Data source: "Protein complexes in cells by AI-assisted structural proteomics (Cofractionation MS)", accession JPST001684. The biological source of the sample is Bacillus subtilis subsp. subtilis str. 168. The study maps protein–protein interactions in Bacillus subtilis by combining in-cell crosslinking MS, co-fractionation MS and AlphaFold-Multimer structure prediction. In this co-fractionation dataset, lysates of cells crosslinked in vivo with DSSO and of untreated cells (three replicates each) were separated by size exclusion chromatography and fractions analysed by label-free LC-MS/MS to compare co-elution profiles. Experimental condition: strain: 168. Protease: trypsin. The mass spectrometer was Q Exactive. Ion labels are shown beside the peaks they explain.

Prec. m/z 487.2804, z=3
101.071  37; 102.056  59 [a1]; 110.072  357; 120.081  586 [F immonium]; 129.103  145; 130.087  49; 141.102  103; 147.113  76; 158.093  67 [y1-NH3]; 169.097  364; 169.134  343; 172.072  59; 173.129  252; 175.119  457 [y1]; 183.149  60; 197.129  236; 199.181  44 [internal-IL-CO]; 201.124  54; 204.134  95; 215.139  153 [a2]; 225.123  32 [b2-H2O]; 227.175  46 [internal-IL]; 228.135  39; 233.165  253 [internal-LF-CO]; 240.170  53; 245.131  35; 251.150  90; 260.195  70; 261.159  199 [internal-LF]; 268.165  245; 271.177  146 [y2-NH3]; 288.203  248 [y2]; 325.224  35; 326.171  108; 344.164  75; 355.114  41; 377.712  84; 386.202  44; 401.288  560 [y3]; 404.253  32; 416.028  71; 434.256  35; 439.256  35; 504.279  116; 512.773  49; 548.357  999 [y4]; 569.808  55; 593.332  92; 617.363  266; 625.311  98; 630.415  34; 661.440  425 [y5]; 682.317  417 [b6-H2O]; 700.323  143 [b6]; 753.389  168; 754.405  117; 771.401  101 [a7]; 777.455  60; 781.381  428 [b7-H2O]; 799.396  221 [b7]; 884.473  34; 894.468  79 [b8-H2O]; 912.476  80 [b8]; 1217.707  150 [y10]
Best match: ELERDGVLFILR
Estimated confidence: 99%
Formula: C66H110N18O19
Calculated monoisotopic mass: 1458.8195 Da
Mass error: -0.1 ppm
Matched intensity: 57%
Cleavages seen: 7 of 11
From protein: General stress protein 30 (yxaB, P42101)
Taxon: Bacillus subtilis
Order not shown by the fragments: E1-L2, E3-G6